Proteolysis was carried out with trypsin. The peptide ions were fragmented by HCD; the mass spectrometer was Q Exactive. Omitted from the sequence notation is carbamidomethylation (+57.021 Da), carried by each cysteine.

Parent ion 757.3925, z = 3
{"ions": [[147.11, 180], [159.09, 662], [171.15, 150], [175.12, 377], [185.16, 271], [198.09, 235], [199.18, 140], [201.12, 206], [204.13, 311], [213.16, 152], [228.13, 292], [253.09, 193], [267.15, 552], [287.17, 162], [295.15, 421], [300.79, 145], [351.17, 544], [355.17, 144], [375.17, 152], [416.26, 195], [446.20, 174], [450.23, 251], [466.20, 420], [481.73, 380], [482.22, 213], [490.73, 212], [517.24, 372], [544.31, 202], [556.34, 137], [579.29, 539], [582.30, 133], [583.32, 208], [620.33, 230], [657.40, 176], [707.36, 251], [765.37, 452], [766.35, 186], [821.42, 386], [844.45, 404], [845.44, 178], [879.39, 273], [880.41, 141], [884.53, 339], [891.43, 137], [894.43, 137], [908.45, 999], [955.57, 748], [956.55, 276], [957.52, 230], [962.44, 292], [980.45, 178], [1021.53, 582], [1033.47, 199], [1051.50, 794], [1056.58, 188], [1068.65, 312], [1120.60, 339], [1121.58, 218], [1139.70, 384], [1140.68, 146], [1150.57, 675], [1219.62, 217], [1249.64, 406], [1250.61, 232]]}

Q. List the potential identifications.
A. DHGGVLWNTAVVISNSGLVM(+15.99)GK (confidence 99%)

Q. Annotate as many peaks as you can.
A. y1 at 147.11; imm. W at 159.09; internal VL-CO at 185.16; internal IS at 201.12; y2 at 204.13; internal VL at 213.16; b2 at 253.09; y3-CH4SO at 287.17; y3 at 351.17; y4 at 450.23; b5 at 466.20; b9-H2O++ at 481.73; b9-NH3++ at 482.22; b9++ at 490.73; b10-H2O++ at 517.24; y6-CH4SO at 556.34; b6 at 579.29; y6 at 620.33; y7 at 707.36; b7 at 765.37; y8 at 821.42; y9-CH4SO at 844.45; b8 at 879.39; y9-NH3 at 891.43; y9 at 908.45; b9-H2O at 962.44; b9 at 980.45; y10 at 1021.53; b10-H2O at 1033.47; b10 at 1051.50; y11 at 1120.60; b11 at 1150.57; b12 at 1249.64
Probable co-eluting peptide: AGVM(+15.99)ALANLLQIQR (2+, m/z 757.43): y1 at 175.12; b3 at 228.13; b4 at 375.17; y3 at 416.26; y7 at 884.53; y8 at 955.57; y9 at 1068.65